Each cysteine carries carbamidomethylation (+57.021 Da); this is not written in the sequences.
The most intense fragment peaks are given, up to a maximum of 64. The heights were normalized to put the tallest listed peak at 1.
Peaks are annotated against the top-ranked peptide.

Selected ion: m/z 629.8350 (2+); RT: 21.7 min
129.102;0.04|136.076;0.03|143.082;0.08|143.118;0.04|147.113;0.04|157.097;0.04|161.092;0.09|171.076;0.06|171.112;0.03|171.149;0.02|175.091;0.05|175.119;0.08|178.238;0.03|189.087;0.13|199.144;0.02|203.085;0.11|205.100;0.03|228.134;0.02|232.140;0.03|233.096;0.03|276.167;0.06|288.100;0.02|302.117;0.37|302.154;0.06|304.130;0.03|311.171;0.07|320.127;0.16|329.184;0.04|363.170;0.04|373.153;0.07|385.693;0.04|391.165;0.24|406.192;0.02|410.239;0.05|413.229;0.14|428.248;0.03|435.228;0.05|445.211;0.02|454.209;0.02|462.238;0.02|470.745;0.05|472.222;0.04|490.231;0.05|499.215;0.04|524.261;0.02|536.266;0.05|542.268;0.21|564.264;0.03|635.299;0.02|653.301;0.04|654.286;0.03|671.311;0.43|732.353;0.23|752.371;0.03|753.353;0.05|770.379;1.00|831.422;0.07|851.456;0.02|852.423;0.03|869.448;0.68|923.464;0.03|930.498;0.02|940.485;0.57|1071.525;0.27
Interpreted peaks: 147.113 (y1), 406.192 (y4), 564.264 (y6), 635.299 (y7), 732.353 (y8), 831.422 (y9), 930.498 (y10), 157.097 (b2), 228.134 (b3), 329.184 (b4), 428.248 (b5), 311.171 (b4-H2O), 410.239 (b5-H2O), 129.102 (a2)
Likeliest peptide: VGATVVPASAGN(+0.98)SK - 0.75
Precursor neutral mass: 1257.655 Da

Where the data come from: Species: Moorella thermoacetica ATCC 39073. Sample conditions: strain: ATCC 39073. Protein digestion was performed with trypsin. Data were collected with HCD fragmentation on Orbitrap Fusion Lumos.